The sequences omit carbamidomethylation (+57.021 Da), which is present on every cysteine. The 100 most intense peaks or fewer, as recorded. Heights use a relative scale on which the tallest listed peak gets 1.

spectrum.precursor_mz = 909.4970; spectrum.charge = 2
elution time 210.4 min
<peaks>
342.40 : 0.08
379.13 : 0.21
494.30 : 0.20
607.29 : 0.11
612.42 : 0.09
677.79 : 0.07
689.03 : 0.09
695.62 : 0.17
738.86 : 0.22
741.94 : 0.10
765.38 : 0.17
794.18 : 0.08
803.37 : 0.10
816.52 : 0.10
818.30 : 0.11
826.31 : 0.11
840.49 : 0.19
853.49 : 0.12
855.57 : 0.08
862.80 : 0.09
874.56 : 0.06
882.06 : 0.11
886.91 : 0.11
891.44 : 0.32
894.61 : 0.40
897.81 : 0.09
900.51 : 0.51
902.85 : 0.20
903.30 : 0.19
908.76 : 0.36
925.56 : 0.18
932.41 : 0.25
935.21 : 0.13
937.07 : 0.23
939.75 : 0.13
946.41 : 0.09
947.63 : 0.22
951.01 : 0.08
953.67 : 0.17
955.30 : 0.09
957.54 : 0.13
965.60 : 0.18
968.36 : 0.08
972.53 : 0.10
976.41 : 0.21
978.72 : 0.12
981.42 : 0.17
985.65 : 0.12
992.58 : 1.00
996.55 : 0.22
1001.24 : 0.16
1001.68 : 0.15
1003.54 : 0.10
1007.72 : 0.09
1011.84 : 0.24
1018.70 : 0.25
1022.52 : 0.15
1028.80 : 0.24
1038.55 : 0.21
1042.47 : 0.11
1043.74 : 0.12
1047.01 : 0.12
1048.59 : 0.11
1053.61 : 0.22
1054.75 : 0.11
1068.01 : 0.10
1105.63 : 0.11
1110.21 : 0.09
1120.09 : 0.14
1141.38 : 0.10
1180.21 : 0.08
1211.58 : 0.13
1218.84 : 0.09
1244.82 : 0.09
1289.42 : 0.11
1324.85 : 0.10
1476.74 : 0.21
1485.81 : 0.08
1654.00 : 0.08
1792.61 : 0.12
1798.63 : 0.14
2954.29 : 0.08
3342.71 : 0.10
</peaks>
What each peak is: 379.13 y3 | 494.30 y4 | 607.29 y5 | 765.38 y7 | 992.58 y9 | 1105.63 y10 | 1218.84 y11 | 925.56 b8 | 1053.61 b9 | 1211.58 b11 | 1324.85 b12 | 900.51 p-H2O++ | 1054.75 b9 isotope
Call: EELLDIIVQSAIDTMK (0.99)
Theoretical neutral mass: 1816.9492 Da | Precursor mass error: +16.6 ppm | Matched intensity: 24% | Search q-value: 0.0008 | From protein: GAF domain-containing protein (dnm_047760, A0A975BN32) | Neutral mass: 1816.979 Da | Stretches of unproven order: E1-D5, S10-A11, T14-K16

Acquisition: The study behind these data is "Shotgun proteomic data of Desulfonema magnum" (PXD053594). The sample was taken from Desulfonema magnum str. Montpellier. The protein sample was treated with trypsin for digestion. The instrument used was Bruker Daltonics amaZon series. Fragments were measured at unit resolution, so match them within 0.5 m/z.